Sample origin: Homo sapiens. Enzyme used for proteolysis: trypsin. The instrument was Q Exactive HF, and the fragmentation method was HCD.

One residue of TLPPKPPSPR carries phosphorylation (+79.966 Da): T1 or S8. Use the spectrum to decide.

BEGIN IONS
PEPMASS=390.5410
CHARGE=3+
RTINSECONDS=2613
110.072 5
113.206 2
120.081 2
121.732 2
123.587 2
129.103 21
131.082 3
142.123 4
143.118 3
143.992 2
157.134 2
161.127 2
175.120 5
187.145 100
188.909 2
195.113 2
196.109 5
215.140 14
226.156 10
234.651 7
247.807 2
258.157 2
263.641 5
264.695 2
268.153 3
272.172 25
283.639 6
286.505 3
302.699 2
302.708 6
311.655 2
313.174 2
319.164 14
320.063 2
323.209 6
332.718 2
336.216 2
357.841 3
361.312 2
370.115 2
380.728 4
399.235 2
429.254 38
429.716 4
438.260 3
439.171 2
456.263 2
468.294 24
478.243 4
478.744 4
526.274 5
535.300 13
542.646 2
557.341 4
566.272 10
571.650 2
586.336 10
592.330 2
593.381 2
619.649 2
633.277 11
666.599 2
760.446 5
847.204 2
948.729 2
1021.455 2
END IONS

Take b2 at 215.140, y7++ at 429.716 and y5 at 633.277: this evidence fits S8 and not T1. It is on S8, making the peptide TLPPKPPS[Phospho]PR.

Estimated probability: 99%
Fragment matches:
- 175.120: y1 +R
- 272.172: y2 +P
- 439.171: y3 +S[Phospho]
- 633.277: y5 +PP
- 429.716: y7++ +PK
- 478.243: y8++ +P
- 319.164: y8+++
- 215.140: b2 +TL
- 535.300: y5-H3PO4
- 268.153: y5-H3PO4++
- 760.446: y7-H3PO4
- 380.728: y7-H3PO4++
- 429.254: y8-H3PO4++
- 526.274: y9-NH3++
- 187.145: a2
- 195.113: internal-PP
- 226.156: internal-PK
- 323.209: internal-PPK
- 478.744: y8++ M+1